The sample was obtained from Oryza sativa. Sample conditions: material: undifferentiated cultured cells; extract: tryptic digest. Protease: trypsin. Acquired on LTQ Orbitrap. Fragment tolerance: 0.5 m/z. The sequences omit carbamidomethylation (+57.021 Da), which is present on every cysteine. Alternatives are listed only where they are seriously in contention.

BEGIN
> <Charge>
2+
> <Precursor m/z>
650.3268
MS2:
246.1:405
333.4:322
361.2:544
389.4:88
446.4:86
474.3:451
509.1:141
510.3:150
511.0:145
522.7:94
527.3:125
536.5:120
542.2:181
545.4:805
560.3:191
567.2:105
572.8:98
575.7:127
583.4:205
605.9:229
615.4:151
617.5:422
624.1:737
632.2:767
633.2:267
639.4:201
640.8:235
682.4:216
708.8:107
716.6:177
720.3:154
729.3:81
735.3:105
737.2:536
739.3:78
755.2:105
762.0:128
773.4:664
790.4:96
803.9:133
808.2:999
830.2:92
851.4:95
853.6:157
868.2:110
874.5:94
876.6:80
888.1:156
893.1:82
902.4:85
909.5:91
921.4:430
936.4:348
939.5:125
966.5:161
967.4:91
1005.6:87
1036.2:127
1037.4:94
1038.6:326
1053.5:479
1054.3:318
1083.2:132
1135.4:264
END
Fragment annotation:
246.1 y2 +VK
361.2 y3 +D
474.3 y4 +L
545.4 y5 +A
773.4 y7 +DL
936.4 y8 +Y
542.2 y9++ +F
755.2 b6
939.5 b8 +AL
509.1 b4-H2O
921.4 b8-H2O
527.3 y5-H2O or b4
ID: ESFYDLALDVK - confident, 99%
Modified residues: none | Chemical formula: C60H90N12O20 | Calculated monoisotopic mass: 1298.6394 Da | Error: -0.3 ppm | Intensity explained: 29% | Backbone bonds with an ion: 7 of 10 | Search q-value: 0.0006 | Precursor neutral mass: 1298.639 Da | Order not fixed by the main ion series: E1-S2, D5-L6, V10-K11